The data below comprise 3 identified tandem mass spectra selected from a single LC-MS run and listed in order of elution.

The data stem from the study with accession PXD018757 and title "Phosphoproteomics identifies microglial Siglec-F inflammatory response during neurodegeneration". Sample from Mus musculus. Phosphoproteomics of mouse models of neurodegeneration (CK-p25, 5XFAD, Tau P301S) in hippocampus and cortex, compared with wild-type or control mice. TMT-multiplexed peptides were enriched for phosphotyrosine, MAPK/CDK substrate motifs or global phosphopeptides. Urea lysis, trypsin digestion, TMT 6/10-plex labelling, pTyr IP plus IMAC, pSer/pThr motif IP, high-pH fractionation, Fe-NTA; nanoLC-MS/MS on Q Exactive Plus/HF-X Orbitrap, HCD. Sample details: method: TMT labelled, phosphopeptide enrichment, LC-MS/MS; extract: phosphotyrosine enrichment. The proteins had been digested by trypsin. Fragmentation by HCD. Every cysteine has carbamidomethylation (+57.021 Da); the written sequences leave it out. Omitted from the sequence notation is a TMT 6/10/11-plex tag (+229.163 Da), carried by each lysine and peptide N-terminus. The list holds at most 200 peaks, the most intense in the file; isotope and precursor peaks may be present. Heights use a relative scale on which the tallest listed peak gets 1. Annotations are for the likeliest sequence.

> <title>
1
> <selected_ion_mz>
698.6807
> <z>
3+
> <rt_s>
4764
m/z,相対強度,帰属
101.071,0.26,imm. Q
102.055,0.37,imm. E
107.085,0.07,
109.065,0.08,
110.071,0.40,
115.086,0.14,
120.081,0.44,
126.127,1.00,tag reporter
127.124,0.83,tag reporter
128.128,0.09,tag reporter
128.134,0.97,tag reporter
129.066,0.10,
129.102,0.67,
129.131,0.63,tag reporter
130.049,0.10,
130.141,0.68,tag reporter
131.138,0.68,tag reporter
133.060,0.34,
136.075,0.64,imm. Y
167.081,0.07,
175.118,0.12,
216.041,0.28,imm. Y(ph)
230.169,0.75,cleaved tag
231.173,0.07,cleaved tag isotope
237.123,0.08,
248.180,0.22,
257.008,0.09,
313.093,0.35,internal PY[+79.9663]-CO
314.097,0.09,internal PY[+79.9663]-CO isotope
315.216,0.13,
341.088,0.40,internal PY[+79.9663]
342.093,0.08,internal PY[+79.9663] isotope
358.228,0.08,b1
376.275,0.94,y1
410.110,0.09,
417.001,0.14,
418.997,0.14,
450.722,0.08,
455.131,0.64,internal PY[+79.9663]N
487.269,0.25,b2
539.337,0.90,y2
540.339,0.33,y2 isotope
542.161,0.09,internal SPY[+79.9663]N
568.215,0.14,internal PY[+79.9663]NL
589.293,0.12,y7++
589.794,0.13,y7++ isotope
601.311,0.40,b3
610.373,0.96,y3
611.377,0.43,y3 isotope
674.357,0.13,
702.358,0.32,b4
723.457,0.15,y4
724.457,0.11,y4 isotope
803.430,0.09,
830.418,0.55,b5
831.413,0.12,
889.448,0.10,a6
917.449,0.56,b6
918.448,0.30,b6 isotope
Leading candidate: QENTQSPY[+79.9663]NLAYK
Match confidence: near certain
Runners-up: -
Mods: phosphorylation on Y8
Calculated mass: 2093.0236 Da
Backbone bonds with an ion: 10 of 12

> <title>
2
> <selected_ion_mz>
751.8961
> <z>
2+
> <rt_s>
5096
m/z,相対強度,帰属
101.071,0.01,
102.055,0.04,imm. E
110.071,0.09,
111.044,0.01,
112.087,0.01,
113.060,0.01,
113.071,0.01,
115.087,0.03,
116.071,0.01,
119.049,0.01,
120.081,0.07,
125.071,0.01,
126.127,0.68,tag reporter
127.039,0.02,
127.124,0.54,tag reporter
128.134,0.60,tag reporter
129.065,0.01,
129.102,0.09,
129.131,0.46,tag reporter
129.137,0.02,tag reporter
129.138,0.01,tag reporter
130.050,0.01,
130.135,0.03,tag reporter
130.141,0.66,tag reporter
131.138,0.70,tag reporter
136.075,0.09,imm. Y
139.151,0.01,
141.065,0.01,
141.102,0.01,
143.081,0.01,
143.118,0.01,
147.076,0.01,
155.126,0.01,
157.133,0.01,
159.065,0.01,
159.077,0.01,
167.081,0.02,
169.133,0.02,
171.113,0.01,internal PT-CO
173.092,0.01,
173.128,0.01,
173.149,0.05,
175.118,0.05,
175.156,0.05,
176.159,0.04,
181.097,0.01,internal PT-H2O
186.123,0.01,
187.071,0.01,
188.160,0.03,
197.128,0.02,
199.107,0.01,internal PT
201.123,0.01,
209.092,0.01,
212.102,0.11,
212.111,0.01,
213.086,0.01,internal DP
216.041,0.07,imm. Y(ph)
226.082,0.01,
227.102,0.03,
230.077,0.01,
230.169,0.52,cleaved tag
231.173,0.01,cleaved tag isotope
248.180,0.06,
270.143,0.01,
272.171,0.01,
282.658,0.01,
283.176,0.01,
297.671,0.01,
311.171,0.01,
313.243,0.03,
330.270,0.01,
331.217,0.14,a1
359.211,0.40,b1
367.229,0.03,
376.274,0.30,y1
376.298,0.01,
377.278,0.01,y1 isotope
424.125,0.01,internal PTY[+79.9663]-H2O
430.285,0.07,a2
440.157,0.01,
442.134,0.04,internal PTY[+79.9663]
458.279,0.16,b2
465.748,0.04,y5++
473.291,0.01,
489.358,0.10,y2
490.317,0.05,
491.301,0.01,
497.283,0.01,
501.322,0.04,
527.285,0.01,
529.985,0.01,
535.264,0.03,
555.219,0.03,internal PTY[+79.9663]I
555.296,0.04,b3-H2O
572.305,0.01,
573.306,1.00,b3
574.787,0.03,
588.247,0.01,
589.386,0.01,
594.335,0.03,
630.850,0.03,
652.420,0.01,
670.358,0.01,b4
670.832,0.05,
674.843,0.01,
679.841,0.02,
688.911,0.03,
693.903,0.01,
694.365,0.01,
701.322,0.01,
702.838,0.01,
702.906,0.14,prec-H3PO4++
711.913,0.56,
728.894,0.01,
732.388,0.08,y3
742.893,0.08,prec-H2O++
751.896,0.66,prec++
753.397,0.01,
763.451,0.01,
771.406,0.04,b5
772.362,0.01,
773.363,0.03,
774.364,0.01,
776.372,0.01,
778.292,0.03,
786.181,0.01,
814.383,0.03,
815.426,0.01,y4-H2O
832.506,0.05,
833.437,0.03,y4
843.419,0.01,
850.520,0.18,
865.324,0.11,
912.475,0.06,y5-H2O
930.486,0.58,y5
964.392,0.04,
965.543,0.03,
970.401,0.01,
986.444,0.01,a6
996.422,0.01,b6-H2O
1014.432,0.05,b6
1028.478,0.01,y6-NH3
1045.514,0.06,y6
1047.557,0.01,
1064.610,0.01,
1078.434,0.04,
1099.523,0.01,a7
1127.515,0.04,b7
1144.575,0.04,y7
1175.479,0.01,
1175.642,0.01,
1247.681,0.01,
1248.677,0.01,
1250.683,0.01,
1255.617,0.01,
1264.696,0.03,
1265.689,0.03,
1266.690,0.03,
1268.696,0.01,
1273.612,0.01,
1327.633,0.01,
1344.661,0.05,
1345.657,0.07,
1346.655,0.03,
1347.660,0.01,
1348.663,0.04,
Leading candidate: EVDPTY[+79.9663]IK
Match confidence: near certain
Runners-up: -
Mods: phosphorylation on Y6
Calculated mass: 1501.7835 Da
Backbone bonds with an ion: 7 of 7

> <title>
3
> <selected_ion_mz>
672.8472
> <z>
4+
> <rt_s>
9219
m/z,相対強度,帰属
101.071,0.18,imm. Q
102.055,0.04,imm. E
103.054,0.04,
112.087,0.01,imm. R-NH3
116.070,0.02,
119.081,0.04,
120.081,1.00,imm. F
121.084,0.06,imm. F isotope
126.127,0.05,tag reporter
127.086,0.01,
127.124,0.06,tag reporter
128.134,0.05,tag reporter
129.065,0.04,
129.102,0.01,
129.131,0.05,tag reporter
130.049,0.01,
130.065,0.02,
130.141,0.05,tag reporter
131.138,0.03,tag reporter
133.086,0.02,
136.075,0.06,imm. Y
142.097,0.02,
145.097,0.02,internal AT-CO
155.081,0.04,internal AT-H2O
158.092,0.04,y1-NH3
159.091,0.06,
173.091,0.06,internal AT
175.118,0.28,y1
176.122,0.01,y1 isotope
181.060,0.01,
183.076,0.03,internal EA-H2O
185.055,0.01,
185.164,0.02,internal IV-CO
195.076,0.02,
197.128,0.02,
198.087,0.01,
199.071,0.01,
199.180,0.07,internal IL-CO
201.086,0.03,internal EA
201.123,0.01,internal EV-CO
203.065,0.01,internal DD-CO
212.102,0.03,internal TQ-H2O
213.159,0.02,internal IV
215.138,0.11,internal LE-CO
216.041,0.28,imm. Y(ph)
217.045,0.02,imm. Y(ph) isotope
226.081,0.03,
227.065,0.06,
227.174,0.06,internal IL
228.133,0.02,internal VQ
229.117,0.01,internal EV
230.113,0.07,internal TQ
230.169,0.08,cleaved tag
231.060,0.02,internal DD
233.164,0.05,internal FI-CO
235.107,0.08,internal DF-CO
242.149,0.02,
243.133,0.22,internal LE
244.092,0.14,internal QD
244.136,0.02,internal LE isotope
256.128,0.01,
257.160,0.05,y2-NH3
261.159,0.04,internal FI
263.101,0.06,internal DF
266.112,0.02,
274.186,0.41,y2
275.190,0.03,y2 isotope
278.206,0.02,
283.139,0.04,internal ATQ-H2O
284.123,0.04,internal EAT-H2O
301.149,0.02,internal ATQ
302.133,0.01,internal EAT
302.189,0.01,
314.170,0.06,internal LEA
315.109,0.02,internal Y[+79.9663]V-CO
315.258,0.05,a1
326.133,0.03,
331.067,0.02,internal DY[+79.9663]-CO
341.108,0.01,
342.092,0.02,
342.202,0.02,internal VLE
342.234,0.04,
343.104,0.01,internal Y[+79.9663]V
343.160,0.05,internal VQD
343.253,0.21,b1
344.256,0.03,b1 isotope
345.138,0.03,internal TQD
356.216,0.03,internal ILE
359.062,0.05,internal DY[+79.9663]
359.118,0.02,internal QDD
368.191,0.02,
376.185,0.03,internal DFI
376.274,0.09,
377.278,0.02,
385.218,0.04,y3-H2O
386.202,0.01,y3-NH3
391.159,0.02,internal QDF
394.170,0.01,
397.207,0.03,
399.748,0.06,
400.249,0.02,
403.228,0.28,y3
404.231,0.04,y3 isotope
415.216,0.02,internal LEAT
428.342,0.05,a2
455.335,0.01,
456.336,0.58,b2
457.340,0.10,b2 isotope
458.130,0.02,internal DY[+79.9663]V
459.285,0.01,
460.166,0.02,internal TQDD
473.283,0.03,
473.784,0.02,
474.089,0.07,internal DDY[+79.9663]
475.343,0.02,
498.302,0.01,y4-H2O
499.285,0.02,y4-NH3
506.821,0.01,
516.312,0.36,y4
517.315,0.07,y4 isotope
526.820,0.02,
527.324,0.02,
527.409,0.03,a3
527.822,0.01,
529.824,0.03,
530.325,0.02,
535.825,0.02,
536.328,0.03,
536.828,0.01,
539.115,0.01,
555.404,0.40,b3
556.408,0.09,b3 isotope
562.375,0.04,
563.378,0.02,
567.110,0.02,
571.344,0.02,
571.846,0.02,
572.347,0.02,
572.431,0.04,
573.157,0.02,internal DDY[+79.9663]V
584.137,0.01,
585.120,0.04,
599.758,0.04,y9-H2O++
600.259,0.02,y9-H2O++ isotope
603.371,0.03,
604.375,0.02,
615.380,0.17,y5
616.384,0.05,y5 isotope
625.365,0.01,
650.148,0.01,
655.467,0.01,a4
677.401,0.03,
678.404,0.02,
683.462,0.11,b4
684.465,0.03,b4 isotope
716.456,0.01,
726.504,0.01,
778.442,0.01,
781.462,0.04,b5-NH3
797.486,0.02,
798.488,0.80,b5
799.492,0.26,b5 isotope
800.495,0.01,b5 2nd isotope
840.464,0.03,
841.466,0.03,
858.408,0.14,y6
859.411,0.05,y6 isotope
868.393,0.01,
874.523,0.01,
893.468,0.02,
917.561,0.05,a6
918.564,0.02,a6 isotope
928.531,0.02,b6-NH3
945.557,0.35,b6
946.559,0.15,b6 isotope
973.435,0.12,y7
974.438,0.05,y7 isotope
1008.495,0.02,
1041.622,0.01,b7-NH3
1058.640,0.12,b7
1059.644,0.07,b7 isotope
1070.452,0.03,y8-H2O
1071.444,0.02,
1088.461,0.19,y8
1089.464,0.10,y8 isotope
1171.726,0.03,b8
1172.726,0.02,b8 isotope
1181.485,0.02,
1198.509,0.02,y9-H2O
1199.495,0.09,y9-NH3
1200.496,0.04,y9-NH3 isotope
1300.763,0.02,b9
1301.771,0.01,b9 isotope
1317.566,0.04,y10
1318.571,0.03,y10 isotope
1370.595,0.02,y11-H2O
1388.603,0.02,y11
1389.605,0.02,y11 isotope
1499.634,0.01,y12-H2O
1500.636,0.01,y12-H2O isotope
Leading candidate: LIVQDFILEATQDDY[+79.9663]VLEVR
Match confidence: near certain
Runners-up: -
Mods: phosphorylation on Y15
Calculated mass: 2687.3662 Da
Backbone bonds with an ion: 18 of 19